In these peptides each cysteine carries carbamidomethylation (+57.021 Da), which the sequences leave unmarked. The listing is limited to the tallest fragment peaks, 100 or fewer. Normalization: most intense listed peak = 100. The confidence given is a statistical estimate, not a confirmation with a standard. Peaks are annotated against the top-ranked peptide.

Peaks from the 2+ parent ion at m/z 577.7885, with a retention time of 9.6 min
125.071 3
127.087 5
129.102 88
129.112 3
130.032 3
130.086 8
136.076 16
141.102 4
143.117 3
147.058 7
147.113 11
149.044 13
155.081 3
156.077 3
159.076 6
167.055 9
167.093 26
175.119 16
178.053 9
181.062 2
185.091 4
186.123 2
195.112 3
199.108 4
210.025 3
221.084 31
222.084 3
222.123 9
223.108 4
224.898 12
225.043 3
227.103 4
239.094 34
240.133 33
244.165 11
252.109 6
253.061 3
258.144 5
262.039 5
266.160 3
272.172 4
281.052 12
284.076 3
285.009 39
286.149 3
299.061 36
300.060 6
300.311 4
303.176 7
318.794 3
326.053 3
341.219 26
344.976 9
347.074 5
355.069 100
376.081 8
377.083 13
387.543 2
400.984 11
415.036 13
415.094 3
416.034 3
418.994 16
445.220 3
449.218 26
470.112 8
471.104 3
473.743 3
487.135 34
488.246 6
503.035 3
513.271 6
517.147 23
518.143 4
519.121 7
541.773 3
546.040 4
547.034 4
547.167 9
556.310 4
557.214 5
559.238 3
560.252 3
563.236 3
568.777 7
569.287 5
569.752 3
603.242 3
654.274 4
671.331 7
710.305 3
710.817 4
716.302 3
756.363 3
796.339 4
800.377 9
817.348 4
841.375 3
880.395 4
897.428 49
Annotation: y(1) +K (147.11); y(2) +P (244.17); y(3) +P (341.22); y(5) +TN (556.31); y(6) +D (671.33); y(7) +E (800.38); y(8) +P (897.43); y(8)++ (449.22); y(9)++ +K (513.27); b(2) +EK (258.14); y(1)-H2O (129.10); y(1)-NH3 (130.09); y(8)-NH3 (880.40); b(2)-H2O (240.13); b(7)-H2O (796.34); parent-H2O++ (568.78); internal-PEDTNP (654.27)
Proposed peptides:
1. EKPEDTNPPK, high
Modified residues: none | Formula: C49H79N13O19 | Theoretical neutral mass: 1153.5615 Da | Error: +0.8 ppm | Share of listed intensity explained: 29% | Observed mass: 1153.562 Da | Order not fixed by the main ion series: T6-N7

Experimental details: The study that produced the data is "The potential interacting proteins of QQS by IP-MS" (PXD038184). Taxon: Arabidopsis thaliana. Conditions of this sample: material: anthers; time: flower stage 12-15; extract: immunoprecipitate. The enzyme used for digestion was trypsin. Precursors were fragmented using HCD; instrument: LTQ.